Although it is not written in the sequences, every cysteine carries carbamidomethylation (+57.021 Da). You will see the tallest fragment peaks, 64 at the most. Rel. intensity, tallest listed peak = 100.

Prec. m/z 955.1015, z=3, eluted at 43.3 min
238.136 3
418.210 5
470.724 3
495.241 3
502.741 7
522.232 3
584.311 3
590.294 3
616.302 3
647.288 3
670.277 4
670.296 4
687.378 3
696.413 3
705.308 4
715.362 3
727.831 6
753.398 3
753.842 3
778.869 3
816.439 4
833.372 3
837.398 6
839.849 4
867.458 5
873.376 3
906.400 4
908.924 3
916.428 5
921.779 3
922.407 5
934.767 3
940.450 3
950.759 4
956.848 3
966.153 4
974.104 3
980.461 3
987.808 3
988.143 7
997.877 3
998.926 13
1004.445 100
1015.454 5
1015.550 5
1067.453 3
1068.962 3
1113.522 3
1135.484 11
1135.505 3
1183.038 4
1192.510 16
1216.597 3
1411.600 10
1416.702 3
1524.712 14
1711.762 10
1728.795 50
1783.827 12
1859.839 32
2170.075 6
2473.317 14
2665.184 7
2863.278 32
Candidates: {"AQGFNVLHPMGWDAFGMPAENAAM[Oxidation]ER": "fairly high, 90%"}
Mods: oxidation on M24 | Explained intensity: 60% | Bond coverage: 7 of 25 | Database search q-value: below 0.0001 | Protein match: Leucine--tRNA ligase (leuS, B8GW27) | Protein positions: 68-93 | Organism: Caulobacter vibrioides | Observed mass: 2862.283 Da
Peak identities:
  522.232 y_4
  1004.445 y_9
  1135.484 y_10
  1192.510 y_11
  670.296 y_12++
  998.926 y_18++
  1067.453 y_19++
  867.458 b_8
  1524.712 b_14
  1728.795 b_16
  1859.839 b_17
  940.450 y_9-CH4SO
  753.842 b_14-H2O++
  1711.762 b_16-NH3
  2863.278 precursor
  418.210 int GFNV

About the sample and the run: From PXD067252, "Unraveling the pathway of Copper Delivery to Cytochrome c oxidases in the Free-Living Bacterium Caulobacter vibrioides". Taxonomy: Caulobacter vibrioides NA1000. Conditions of this sample: strain: NA1000; material: whole cells. Proteins were cut into peptides with trypsin. Recorded on timsTOF Pro.